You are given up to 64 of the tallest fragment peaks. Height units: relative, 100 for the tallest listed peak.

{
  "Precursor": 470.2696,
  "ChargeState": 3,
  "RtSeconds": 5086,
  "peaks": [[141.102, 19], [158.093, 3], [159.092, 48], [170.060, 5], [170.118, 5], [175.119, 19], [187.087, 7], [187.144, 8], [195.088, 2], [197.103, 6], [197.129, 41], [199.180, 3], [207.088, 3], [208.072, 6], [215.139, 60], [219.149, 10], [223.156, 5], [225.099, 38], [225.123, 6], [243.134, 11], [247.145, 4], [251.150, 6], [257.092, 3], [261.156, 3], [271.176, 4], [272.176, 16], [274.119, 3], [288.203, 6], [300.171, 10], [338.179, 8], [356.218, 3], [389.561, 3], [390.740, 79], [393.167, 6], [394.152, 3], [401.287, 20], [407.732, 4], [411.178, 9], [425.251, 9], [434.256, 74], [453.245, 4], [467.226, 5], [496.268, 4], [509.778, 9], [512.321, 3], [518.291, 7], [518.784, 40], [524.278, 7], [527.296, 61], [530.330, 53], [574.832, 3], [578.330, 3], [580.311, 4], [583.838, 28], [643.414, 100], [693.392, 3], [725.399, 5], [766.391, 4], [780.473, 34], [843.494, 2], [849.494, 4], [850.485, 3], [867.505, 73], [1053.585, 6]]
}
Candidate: EILWSHLELLR
Posterior probability: 99%
Modified residues: none
Elemental formula: C66H105N17O17
Calculated mass: 1407.7874 Da
Error: -0.3 ppm
Explained intensity: 83%
Species: Homo sapiens
Measured neutral mass: 1407.787 Da
Annotated peaks: y5 (643.414), y6 2+ (390.740), y7 2+ (434.256), y7 (867.505), y8 2+ (527.296), a2 (215.139), y4 (530.330), imm W (159.092), y8-NH3 2+ (518.784), internal SH (225.099), y6 (780.473), y9 2+ (583.838), y3 (401.287), y1 (175.119), internal LW-CO (272.176), b2 (243.134), internal LW (300.171), internal WSH (411.178), y7-H2O 2+ (425.251), y8-H2O 2+ (518.291), internal SH-CO (197.103), y2 (288.203), internal HL (251.150), b2-H2O (225.123), internal WSH-H2O (393.167), y8 (1053.585), internal HL-CO (223.156), internal SHLE (467.226), y2-NH3 (271.176), b6 (766.391), y7-H2O (849.494), y9-H2O 2+ (574.832), y1-NH3 (158.093), internal SH-H2O (207.088), b3 (356.218), internal WS (274.119), y7-NH3 (850.485), y4-H2O (512.321), y9 3+ (389.561)

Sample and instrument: Organism(s): Homo sapiens. Sample details: strain: NB4; material: cells; medium: RPMI-1640; method: label-free nanoLC-MS/MS, Q Exactive, Top10 HCD. The technique used to fragment the peptides was HCD.